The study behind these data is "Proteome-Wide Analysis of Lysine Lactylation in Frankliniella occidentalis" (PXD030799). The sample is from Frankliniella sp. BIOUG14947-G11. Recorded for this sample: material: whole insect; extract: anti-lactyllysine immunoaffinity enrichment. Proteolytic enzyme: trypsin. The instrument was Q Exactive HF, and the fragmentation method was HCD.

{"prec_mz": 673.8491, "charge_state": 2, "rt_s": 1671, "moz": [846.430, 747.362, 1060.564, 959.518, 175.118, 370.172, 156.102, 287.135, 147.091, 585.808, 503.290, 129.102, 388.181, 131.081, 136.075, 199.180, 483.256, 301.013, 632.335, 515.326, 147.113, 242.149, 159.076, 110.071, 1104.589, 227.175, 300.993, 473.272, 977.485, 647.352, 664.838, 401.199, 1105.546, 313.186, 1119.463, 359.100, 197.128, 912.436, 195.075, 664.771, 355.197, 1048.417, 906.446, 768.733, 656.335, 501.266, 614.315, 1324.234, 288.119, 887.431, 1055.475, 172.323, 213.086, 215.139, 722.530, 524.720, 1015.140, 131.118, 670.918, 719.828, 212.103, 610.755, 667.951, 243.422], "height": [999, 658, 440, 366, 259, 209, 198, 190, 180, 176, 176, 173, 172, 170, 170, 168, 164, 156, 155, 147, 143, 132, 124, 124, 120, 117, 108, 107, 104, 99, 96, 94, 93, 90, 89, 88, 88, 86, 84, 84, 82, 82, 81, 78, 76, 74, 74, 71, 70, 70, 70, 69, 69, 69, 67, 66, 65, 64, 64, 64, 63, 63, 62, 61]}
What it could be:
1. SAQTLVDEK[+72.0211]QR (confidence 90%)
Modifications: lactylation on K9 | Bond coverage: 8 of 10 | Protein match: Uncharacterized protein LOC113208505 (LOC113208505, A0A6J1SJ78) | Residues whose order the peaks leave open: S1-A2, K9-Q10
Peaks accounted for:
* 175.118 = y1
* 503.290 = y3
* 632.335 = y4
* 747.362 = y5
* 846.430 = y6
* 959.518 = y7
* 1060.564 = y8
* 159.076 = b2
* 287.135 = b3
* 388.181 = b4
* 501.266 = b5
* 585.808 = y9-H2O 2+
* 370.172 = b4-H2O
* 483.256 = b5-H2O
* 131.081 = a2
* 473.272 = a5
* 664.838 = precursor-H2O 2+
* 197.128 = internal-TL-H2O
* 215.139 = internal-TL